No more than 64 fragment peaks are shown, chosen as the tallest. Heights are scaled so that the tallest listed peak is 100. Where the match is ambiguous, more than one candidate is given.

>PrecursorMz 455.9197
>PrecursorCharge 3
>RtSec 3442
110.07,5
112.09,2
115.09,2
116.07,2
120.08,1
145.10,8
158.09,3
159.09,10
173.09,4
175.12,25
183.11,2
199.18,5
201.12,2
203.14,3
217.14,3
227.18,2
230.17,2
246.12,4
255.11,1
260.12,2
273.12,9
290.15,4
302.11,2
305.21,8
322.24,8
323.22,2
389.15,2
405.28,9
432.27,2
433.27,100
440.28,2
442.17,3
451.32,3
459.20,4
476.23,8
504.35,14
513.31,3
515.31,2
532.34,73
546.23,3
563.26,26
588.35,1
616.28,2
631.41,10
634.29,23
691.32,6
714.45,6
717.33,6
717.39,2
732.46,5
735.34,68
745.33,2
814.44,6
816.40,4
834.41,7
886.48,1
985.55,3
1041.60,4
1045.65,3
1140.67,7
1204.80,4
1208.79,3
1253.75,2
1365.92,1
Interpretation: (tmtpro)-QVVTASWDR, 99%
Mods: a TMTpro tag on the N-terminus
Chemical formula: C54[13C]7H97N15[15N]2O18
Calculated mass: 1364.7373 Da
Observed mass: 1364.737 Da
What each peak is:
- y1, 175.12
- y2, 290.15
- y3, 476.23
- y4, 563.26
- y5, 634.29
- y6, 735.34
- y7, 834.41
- b1, 433.27
- b2, 532.34
- b3, 631.41
- b4, 732.46
- y1-NH3, 158.09
- y2-NH3, 273.12
- y3-NH3, 459.20
- y4-NH3, 546.23
- y5-H2O, 616.28
- y6-H2O, 717.33
- y7-H2O, 816.40
- b2-NH3, 515.31
- b4-H2O, 714.45
- a1, 405.28
- a2, 504.35
- TA-CO internal, 145.10
- TA internal, 173.09
- VT-H2O internal, 183.11
- VT internal, 201.12
- TAS internal, 260.12
- WD internal, 302.11
- SWD internal, 389.15
- R-NH3 immonium, 112.09
- W immonium, 159.09
- whole tag, 305.21

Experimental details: The sample under study is from Rattus norvegicus. Sample details: material: hippocampus; time: young adult (8 weeks old at start); tmt mix: ethanol gavage and water gavage rats; fraction: 1. Digestion of the proteins employed trypsin. Instrument | Q Exactive HF.